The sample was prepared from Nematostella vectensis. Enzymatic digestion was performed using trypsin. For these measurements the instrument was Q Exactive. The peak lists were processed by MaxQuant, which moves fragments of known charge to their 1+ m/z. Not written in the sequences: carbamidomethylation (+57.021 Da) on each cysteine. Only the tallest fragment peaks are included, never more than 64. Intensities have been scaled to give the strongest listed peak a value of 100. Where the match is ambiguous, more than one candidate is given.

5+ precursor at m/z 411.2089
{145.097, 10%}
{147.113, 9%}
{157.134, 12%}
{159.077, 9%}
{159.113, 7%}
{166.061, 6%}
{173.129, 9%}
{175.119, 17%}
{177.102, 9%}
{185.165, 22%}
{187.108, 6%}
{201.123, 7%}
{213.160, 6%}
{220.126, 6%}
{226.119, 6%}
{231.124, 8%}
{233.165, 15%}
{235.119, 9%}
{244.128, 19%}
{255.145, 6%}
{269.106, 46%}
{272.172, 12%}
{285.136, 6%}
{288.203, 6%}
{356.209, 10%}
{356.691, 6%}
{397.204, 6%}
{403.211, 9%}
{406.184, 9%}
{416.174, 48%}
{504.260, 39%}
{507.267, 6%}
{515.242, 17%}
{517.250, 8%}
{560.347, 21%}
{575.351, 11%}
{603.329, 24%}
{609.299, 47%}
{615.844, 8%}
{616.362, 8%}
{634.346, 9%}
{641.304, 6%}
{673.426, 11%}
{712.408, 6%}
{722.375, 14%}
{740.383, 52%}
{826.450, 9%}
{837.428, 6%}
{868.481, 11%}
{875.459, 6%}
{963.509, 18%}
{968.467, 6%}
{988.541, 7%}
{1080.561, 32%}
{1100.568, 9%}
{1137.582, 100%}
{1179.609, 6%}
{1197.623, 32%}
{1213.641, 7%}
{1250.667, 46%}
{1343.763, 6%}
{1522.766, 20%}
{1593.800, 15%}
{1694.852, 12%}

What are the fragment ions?
y1 175.119
y2 272.172
y3 403.211
y4 504.260
y5 603.329
y6 740.383
y7 868.481
y9 1080.561
y10 1137.582
y11 1250.667
b2 269.106
b3 416.174
b4 515.242
y2-NH3 255.145
y6-H2O 722.375
internal-SA 159.077
internal-VT-CO 173.129
internal-VT 201.123
internal-DK 244.128
internal-HF 285.136

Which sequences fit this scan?
- MHFVESALGPDKHVTMPR (prob. 0.99)

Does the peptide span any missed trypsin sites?
Cleavage was missed after K12, for a total of 1.

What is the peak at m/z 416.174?
The ion b3 gives the peak at m/z 416.174; it corresponds to the first 3 residues (MHF), charge 1+.

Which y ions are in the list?
y1, y2, y3, y4, y5, y6, y7, y9, y10 and y11.

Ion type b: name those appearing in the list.
b2, b3 and b4.